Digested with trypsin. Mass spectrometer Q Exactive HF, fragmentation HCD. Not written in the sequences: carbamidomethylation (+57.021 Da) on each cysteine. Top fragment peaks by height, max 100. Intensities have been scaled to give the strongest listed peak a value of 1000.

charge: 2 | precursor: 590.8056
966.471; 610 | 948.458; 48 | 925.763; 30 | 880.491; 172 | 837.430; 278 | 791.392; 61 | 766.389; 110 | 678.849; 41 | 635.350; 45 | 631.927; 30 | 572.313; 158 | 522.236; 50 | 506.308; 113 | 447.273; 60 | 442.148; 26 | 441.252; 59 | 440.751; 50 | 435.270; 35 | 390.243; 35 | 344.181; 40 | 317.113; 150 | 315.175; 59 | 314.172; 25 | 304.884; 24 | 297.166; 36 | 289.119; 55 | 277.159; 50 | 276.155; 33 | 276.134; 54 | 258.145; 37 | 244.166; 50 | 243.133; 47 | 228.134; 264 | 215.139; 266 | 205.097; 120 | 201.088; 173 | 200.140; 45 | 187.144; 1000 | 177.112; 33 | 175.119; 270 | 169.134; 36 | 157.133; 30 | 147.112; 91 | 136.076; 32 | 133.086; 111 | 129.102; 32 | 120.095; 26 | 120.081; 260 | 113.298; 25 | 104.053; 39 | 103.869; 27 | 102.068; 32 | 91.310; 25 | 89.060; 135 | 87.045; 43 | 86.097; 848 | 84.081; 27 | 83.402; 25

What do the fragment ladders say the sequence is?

Precursor record: m/z 590.8056 | charge 2+ | neutral mass 1179.597 Da.

The y ladder begins at 19.018 (water plus a proton) and is read from the C-terminus:
y1 175.119: +156.101 = R
y3 435.270: +260.151 = a gap that fits F + L/I (order open)
y4 506.308: +71.038 = A
y5 635.350: +129.042 = E
y6 766.389: +131.039 = M
y7 837.430: +71.041 = A
y8 966.471: +129.041 = E
From the final y ion to the full peptide (MH+): 214.13 = a gap that fits L/I + T (order open)

b-ion series, N-terminus onward, starting at 1.007 (a proton):
b2 215.139: +214.132 = a gap that fits L/I + T (order open)
b3 344.181: +129.042 = E

What the steps support is <gap 214.132>EAMEA<gap 260.151>R; they leave the rest open.

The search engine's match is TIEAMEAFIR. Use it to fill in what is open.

The gap of 214.132 is TI, calculated 214.132.
The gap of 260.151 is FI, calculated 260.152.
Whole peptide: calculated 1179.596 Da, measured 1179.597.

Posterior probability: 0.99
Annotated peaks: {"175.119": "y1", "435.270": "y3", "506.308": "y4", "635.350": "y5", "766.389": "y6", "837.430": "y7", "966.471": "y8", "215.139": "b2", "344.181": "b3", "948.458": "y8-H2O", "187.144": "a2", "201.088": "internal EA", "243.133": "internal IE", "314.172": "internal IEA", "86.097": "imm L/I", "104.053": "imm M", "120.081": "imm F"}